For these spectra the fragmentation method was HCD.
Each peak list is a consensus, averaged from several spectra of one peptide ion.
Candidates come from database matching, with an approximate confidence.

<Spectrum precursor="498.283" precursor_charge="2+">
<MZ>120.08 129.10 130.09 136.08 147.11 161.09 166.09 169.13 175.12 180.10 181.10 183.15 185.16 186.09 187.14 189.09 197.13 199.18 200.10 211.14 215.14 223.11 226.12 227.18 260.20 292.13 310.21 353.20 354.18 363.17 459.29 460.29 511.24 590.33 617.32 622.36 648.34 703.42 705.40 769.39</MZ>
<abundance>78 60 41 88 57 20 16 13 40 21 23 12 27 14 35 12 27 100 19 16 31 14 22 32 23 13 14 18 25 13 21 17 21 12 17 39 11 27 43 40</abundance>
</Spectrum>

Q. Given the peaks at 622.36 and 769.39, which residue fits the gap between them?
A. Observed difference: 147.03. Matching residue: methionine (M) with oxidation. Residue mass: 147.04.

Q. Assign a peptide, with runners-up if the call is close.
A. LLM(+15.99)YAQLK [99%]

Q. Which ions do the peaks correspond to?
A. 129.10 y(1)-H2O, 130.09 y(1)-NH3, 136.08 Y immonium, 147.11 y(1), 199.18 a(2), 227.18 b(2), 260.20 y(2), 310.21 b(3)-CH4SO, 363.17 int YAQ, 459.29 y(4), 622.36 y(5), 705.40 y(6)-CH4SO, 769.39 y(6)

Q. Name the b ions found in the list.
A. b2.

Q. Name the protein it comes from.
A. Putative lipoprotein AcfD homolog (yghJ, P0CK95), residues 1370 to 1377.